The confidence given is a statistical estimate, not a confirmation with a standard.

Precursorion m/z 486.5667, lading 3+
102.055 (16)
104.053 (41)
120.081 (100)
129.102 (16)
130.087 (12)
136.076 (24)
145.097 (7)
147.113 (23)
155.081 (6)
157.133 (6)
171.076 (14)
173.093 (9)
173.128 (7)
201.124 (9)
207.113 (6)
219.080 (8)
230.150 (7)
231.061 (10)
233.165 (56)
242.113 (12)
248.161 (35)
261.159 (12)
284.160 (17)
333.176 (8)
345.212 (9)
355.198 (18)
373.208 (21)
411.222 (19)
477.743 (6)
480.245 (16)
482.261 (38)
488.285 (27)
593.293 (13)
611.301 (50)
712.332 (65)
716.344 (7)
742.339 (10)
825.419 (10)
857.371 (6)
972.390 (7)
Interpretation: ISTAIDDMEAYTK
Match confidence: 99%
PTMs: none
Chemical formula: C62H100N14O24S
Theoretical neutral mass: 1456.6756 Da
Protein match: Deoxynucleoside triphosphate triphosphohydrolase SAMHD1 (SAMHD1, Q9Y3Z3)
Residues the ladder does not order: I1-S2, T3-A4
Identified fragments: 102.055 is immonium E, 104.053 is immonium M, 129.102 is y1-H2O+, 130.087 is y1-NH3+, 136.076 is immonium Y, 145.097 is internal TA-CO, 147.113 is y1+, 155.081 is internal TA-H2O, 173.093 is internal TA, 173.128 is a2+, 201.124 is b2+, 230.150 is y2-H2O+, 231.061 is internal DD, 248.161 is y2+, 284.160 is b3-H2O+, 345.212 is a4+, 355.198 is b4-H2O+, 373.208 is b4+, 411.222 is y3+, 482.261 is y4+, 593.293 is y5-H2O+, 611.301 is y5+, 716.344 is b7+, 742.339 is y6+, 857.371 is y7+, 972.390 is y8+

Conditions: Taxon: Homo sapiens. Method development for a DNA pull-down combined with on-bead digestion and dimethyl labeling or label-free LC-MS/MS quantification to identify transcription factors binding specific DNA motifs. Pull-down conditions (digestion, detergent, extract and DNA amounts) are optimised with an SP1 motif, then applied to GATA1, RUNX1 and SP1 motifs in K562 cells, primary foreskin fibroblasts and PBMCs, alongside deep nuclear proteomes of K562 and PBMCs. Recorded for this sample: material: peripheral blood mononuclear cell nuclear extract; treatment: none (nuclear proteome); extract: nuclear extract, FASP digest; method: label-free, SAX fractionation; fraction: SAX pH 3. The protein sample was treated with trypsin for digestion. Frag. method: HCD.